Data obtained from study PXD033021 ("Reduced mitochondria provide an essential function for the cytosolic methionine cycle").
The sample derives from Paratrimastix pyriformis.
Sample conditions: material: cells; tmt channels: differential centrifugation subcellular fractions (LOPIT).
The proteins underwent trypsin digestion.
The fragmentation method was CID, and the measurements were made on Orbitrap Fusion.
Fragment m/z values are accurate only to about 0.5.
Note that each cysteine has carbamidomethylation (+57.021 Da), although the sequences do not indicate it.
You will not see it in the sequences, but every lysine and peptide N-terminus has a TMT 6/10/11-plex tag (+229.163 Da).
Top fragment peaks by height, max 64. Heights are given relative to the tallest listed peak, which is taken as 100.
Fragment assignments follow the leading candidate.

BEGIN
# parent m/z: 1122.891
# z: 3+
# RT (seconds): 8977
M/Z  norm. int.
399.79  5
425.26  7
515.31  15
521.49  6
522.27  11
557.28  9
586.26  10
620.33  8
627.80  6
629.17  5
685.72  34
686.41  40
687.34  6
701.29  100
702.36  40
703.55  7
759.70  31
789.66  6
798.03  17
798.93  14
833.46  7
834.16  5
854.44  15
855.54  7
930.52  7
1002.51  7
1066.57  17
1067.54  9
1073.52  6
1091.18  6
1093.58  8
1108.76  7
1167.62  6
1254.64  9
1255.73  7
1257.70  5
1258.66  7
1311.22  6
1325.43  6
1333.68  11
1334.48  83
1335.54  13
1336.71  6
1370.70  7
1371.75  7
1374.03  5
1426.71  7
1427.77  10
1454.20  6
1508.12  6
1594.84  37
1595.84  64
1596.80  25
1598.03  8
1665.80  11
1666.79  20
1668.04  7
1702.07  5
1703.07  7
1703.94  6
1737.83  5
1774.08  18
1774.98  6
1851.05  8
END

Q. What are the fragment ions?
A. 425.26 is y3 | 515.31 is b3 | 522.27 is y4-H2O | 586.26 is b4 | 627.80 is y10 2+ | 685.72 is y11 2+ or b11 2+ | 701.29 is b5 | 702.36 is b5 iso1 | 759.70 is b12 2+ | 798.03 is y14 2+ | 833.46 is y15 2+ | 854.44 is y6 | 855.54 is y6 iso1 | 1066.57 is y8 | 1067.54 is y8 iso1 | 1167.62 is y9 | 1254.64 is y10 | 1255.73 is y10 iso1 | 1257.70 is b10 | 1333.68 is y24 2+ | 1370.70 is b11 | 1371.75 is b11 iso1 | 1594.84 is y14 | 1665.80 is y15 | 1702.07 is b14

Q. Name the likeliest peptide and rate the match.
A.
1) DAVADPPFSQLFLAAPAGDSTPDWQDHLR (confident)

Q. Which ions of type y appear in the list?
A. y3, y6, y8, y9, y10, y14, y15 and y24.

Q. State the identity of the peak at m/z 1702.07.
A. The signal at m/z 1702.07 corresponds to b14, namely the first 14 residues (DAVADPPFSQLFLA), charge 1+.